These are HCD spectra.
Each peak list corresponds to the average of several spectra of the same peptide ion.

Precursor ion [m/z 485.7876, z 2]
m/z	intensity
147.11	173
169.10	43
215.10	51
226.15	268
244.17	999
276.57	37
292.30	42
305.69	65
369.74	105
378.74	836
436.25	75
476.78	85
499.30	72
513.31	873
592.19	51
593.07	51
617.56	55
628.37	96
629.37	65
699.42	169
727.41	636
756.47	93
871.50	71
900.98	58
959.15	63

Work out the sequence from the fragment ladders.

The precursor's neutral mass is 969.561 Da, given m/z 485.7876 and charge 2+.

The y ions, taken from the C-terminus, build up from water plus a proton (19.018):
y1 147.11: +128.09 = K
y2 244.17: +97.06 = P
y(n) 628.37: +384.20 = a stretch of undetermined residues
y(n) 756.47: +128.10 = K
y(n) 871.50: +115.03 = D
From the last y ion to the intact peptide (MH+): 99.07 = V

b ladder, starting at 1.007 for a proton, read from the N-terminus:
b2 215.10: +214.09 = perhaps D + V (order unknown)
b4 499.30: +284.20 = perhaps K + R (order unknown)
b6 727.41: +228.11 = perhaps D + L/I, or E + V, or M + P (order unknown)
Step from the last b ion to MH+ less water: 225.15 = perhaps K + P (order unknown)

Between the cleavages of b 499.30 and y 628.37, by the precursor mass: 156.09 = R

That gives VDKR[228.11 Da]PK; these steps do not settle the rest.

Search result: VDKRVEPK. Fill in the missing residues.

The gap of 228.11 is VE, calculated 228.111.
Peptide mass: 969.561 Da (calculated).

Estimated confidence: near certain, 99%
Peak assignments:
y1 147.11
y2 244.17
y5 628.37
y6 756.47
y6++ 378.74
y7 871.50
y7++ 436.25
b2 215.10
b4 499.30
b6 727.41
y2-H2O 226.15
y5-H2O++ 305.69
y6-H2O++ 369.74
a6 699.42
parent-H2O++ 476.78
int KRVE 513.31
y5 M+1 629.37